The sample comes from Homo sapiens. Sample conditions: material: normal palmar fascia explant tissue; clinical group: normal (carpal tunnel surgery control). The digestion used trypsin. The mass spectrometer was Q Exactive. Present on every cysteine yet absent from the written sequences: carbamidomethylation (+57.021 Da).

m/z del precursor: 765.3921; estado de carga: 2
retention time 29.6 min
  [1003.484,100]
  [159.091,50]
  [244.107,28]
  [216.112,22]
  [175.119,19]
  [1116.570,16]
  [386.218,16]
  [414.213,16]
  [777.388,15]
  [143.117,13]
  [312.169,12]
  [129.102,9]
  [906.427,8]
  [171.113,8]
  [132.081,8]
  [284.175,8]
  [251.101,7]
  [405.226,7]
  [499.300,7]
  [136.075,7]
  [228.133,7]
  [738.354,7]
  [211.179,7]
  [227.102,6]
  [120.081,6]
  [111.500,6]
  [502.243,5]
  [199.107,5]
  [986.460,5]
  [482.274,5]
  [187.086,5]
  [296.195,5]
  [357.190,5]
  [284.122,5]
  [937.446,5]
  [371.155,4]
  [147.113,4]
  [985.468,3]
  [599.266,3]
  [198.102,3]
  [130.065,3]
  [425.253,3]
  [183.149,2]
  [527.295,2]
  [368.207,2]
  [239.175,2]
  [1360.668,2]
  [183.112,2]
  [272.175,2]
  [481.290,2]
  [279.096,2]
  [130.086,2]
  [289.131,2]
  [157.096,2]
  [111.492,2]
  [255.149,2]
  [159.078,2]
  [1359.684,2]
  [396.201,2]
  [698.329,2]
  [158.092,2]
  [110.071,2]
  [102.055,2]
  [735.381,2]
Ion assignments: 102.055: E immonium | 143.117: a2 | 158.092: y1-17 | 159.091: W immonium | 171.113: b2 | 175.119: y1 | 199.107: PE-28 internal | 216.112: GW-28 internal | 227.102: PE internal | 228.133: b3 | 244.107: GW internal | 284.122: PEG internal | 289.131: y2-17 | 357.190: IGW internal | 371.155: PEGS internal | 386.218: a4 | 396.201: b4-18 | 405.226: y3 | 414.213: b4 | 499.300: a5 | 502.243: y9(2+) | 527.295: b5 | 599.266: PEGSVE internal | 735.381: b7-18 | 777.388: y7 | 906.427: y8 | 985.468: y9-18 | 986.460: y9-17 | 1003.484: y9 | 1116.570: y10
Match: GIGWLPEGSVEVMR
P(correct): 99%
Modified residues: none; Chemical formula: C68H108N18O20S; Precursor error: -0.8 ppm; Explained intensity: 73%; Cleavages seen: 8 of 13; Organism: Homo sapiens; Order not shown by the fragments: G1-I2, G8-E11, V12-M13